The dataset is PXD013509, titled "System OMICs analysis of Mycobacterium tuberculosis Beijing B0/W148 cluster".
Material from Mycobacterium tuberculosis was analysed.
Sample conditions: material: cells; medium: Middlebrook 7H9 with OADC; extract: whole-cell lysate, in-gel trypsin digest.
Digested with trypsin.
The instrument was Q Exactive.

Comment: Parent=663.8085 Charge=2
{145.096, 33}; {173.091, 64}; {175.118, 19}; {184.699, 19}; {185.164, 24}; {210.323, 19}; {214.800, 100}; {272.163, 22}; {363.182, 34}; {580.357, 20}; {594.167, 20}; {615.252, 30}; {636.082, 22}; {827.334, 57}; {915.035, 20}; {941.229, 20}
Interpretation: TAVLDPDHDGMR (very likely)
Calculated monoisotopic mass: 1325.6034 Da | Intensity explained: 44% | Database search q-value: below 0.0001 | Protein match: Mycocerosate synthase (mas, A0ABD4Q2W2) | Location: 1411-1422 | Order taken from the database: T1-A2, L4-D5, P6-D9, G10-M11
Peaks accounted for: 145.10: a2, 173.09: b2, 175.12: y1, 272.16: b3, 363.18: y3, 827.33: y7